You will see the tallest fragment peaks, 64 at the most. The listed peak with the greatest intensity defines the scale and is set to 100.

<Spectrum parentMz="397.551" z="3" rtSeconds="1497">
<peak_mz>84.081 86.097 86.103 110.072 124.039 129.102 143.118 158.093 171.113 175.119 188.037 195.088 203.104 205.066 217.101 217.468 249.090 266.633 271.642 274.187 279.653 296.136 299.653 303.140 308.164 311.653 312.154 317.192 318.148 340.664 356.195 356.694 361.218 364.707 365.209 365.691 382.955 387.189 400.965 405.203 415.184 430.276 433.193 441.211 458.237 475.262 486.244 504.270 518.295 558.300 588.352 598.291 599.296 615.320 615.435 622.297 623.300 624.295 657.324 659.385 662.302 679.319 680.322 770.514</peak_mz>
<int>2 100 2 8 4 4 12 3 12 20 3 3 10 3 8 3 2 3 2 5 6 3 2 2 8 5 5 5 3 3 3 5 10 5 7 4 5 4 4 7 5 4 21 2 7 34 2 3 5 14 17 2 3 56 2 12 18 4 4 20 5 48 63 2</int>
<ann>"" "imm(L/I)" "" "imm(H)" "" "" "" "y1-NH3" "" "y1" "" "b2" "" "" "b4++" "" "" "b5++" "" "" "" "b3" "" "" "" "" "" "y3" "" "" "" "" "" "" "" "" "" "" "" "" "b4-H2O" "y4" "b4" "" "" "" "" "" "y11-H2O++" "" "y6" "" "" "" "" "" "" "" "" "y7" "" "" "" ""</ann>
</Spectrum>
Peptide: HGTHVAGTIAAR (prob. 99%)
Molecular formula: C50H83N19O15
Intensity explained: 34%
Cleavages seen: 8 of 11
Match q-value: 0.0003
Protein's organism: Segatella baroniae
Precursor neutral mass: 1189.631 Da
Residues whose order the peaks leave open: H1-G2, G7-T8
Likely co-fragmented peptide: LGM(ox)NSVR/2 at m/z 396.71, with b2 171.113, y2 274.187, b3 318.148, y3 361.218, y4 475.262, y5 622.297, y6 679.319

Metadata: Sample organism: Segatella baroniae B14. Sample conditions: strain: B14; material: cells; medium: M2-B. Proteolysis: trypsin. Mass spectrometer Q Exactive HF, fragmentation HCD.